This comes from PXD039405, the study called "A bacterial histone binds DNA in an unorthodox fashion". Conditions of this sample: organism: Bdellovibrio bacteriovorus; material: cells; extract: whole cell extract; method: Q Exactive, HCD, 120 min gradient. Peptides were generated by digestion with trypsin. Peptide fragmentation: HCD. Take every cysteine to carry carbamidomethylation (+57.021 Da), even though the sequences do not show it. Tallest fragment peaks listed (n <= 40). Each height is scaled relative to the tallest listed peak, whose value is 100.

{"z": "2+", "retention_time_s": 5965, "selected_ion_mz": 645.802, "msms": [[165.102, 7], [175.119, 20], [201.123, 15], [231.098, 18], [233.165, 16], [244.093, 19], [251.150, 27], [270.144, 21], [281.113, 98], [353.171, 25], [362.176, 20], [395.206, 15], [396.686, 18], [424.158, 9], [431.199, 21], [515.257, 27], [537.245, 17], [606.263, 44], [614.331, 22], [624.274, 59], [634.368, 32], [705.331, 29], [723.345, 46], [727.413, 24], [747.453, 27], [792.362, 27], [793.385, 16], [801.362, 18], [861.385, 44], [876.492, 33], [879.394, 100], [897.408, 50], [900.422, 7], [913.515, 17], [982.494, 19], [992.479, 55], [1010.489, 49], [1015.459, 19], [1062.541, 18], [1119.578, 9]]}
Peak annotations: b9-H2O (879.39), y2 (281.11), b6 (624.27), b10-H2O (992.48), b9 (897.41), b10 (1010.49), b7 (723.35), b6-H2O (606.26), b7-H2O (705.33), b8-H2O (792.36), b2 (251.15), b7-H2O 2+ (353.17), b7 2+ (362.18), a10 (982.49), b8-H2O 2+ (396.69), b5 (537.25), int SL (201.12), int HGND (424.16)
Top candidate: IHGNDSVSSLFD
Match confidence: 0.99
Modifications: none
Chemical formula: C55H83N15O21
Cleavages seen: 6 of 11
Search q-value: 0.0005
Source protein: Ribose-phosphate pyrophosphokinase (prs, A0A1Z3N6K3)
Residues: 304-315
Taxon: Bdellovibrio bacteriovorus
Observed mass: 1289.589 Da
Likely also present: ATDQEIFQAIR (2+, m/z 646.34): y1 (175.12), y5 (634.37), y6 (747.45), y7 (876.49), y9 (1119.58)